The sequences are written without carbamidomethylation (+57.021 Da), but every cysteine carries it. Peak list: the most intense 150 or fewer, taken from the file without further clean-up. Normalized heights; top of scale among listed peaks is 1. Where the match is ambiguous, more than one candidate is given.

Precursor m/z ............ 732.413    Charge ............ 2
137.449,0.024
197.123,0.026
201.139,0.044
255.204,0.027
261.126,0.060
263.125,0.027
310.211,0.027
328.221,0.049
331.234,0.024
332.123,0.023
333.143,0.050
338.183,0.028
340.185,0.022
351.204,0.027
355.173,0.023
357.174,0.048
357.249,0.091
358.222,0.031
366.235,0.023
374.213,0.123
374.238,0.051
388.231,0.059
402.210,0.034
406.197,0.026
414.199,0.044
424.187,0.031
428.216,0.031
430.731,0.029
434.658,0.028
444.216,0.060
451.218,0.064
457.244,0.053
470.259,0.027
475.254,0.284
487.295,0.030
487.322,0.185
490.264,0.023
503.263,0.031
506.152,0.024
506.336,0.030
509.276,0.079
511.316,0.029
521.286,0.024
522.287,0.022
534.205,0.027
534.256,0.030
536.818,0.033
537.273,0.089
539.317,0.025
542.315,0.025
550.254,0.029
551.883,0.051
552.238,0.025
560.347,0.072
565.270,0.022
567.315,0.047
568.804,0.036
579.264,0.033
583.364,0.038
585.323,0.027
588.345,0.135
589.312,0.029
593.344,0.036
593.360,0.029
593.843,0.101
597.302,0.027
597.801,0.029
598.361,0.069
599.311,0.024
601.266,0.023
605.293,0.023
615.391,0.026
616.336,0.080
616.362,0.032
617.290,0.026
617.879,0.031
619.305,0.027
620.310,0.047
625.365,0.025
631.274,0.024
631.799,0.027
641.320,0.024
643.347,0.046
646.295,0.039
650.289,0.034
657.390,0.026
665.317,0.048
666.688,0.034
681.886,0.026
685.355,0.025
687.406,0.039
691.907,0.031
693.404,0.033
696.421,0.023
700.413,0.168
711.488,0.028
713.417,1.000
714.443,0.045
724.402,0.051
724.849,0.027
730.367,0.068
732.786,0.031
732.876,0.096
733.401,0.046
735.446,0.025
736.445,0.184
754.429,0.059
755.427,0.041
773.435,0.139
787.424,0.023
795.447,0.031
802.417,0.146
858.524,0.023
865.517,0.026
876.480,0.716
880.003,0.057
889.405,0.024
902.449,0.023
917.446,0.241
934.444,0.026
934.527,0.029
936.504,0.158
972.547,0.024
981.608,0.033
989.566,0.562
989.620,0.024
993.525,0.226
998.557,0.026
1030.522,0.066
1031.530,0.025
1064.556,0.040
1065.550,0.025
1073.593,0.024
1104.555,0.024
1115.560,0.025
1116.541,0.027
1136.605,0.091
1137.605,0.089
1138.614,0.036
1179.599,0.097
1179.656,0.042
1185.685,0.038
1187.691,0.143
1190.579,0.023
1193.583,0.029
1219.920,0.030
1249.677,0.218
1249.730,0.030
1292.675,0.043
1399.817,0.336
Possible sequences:
1. TILM[Oxidation]IYPELNIK - almost certain
Mods: oxidation on M4 | Molecular formula: C68H114N14O19S | Theoretical neutral mass: 1462.8105 Da | Bonds covered: 9 of 11 | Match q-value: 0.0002 | Observed mass: 1462.811 Da
Ion assignments:
261.126	int(LM[Oxidation])
310.211	b(3)-H2O
328.221	b(3)
340.185	int(PEL)
357.174	int(ELN)
374.238	y(3)
424.187	int(M[Oxidation]IY)
457.244	b(4)-H2O
475.254	b(4)
487.295	int(ILM[Oxidation]I)
487.322	y(4)
537.273	int(LM[Oxidation]IY)
560.347	a(5)
567.315	int(PELNI)
568.804	y(9)^2+
588.345	b(5)
598.361	y(5)-H2O
616.336	y(10)-H2O^2+
616.362	y(5)
681.886	y(11)^2+
687.406	b(6)-CH4SO
700.413	parent-CH4SO^2+
713.417	y(6)
876.480	y(7)
972.547	y(8)-NH3
989.566	y(8)
1136.605	y(9)
1137.605	y(9) M+1
1138.614	y(9) M+2
1185.685	y(10)-CH4SO
1249.677	y(10)
Looks chimeric with: GIIDAGYEIAEIAK (2+, m/z 731.89): y(3) 331.234, b(5) 470.259, y(7) 773.435, y(8) 936.504, y(9) 993.525, y(10) 1064.556, y(12) 1292.675

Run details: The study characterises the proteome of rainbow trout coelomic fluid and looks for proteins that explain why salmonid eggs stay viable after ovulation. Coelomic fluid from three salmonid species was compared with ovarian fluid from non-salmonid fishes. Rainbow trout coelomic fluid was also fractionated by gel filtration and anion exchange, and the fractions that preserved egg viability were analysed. Protein cleavage by trypsin. Run on timsTOF Pro.